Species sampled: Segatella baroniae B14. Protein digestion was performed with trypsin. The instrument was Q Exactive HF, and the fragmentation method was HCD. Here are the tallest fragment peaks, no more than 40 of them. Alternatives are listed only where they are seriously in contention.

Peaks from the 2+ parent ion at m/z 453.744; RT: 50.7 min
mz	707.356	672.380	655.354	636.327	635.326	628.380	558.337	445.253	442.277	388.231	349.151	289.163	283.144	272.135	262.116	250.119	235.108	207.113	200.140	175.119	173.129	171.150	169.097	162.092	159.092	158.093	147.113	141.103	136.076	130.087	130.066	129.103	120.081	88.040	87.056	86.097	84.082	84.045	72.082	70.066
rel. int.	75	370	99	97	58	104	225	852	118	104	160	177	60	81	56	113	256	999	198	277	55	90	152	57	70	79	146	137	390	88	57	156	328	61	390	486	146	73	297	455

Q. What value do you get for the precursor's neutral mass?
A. 905.473 Da; that is (m/z − 1.00728) times 2.

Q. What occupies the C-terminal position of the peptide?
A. Arginine, written R.

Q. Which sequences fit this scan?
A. SFNIGVGGR
P(correct): 99%
Other possibilities: none in contention

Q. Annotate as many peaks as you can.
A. y1+ = 175.119, y3+ = 289.163, y4+ = 388.231, y5+ = 445.253, y6+ = 558.337, y7+ = 672.380, b2+ = 235.108, b3+ = 349.151, y1-NH3+ = 158.093, y3-NH3+ = 272.135, y7-NH3+ = 655.354, a2+ = 207.113, immonium V = 72.082, immonium L/I = 86.097, immonium N = 87.056, immonium F = 120.081

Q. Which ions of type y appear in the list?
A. y1, y3, y4, y5, y6 and y7.

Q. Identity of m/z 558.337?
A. m/z 558.337, ion y6+, the last 6 residues (IGVGGR), charge 1+.

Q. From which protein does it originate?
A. Outer membrane protein beta-barrel domain-containing protein (PBR_0411, D8DUD8), residues 81 to 89.

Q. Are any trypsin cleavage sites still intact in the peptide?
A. No missed sites.